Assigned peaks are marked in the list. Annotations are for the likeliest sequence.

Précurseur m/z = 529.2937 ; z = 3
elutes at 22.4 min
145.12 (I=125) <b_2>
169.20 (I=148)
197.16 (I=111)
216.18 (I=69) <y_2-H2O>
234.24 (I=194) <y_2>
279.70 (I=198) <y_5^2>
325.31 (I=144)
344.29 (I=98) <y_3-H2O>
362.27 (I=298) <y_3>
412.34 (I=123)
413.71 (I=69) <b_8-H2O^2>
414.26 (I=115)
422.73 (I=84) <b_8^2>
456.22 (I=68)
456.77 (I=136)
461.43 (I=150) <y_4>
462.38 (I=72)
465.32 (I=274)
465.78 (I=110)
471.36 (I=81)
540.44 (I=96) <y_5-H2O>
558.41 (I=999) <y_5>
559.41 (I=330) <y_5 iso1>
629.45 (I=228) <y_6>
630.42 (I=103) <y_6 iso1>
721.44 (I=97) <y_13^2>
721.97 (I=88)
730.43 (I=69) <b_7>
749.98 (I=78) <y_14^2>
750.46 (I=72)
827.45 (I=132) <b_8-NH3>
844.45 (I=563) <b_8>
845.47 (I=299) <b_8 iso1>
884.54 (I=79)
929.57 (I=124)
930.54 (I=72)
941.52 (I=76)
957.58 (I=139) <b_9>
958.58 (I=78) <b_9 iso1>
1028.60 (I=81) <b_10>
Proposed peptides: {"SGSNLRDNLAPVKSK": "99%"}
PTMs: none | Elemental formula: C66H116N22O23 | Theoretical neutral mass: 1584.8584 Da | Precursor mass error: +0.6 ppm | Matched intensity: 71% | Cleavages seen: 9 of 14 | Order not shown by the fragments: S3-D7, S14-K15

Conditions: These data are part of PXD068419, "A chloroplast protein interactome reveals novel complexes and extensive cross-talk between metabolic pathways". Organism: Chlamydomonas reinhardtii. Sample conditions: material: cells; genotype: expressing Venus-3xFLAG-tagged chloroplast protein; treatment: anti-FLAG affinity purification; medium: TP medium, air bubbling, 150 umol photons m-2 s-1 light; extract: FLAG pull-down eluate, in-gel tryptic digest. Proteins were proteolysed with trypsin. The measurements were made on Orbitrap Fusion Lumos. The fragment scans are low resolution (about ±0.5 m/z).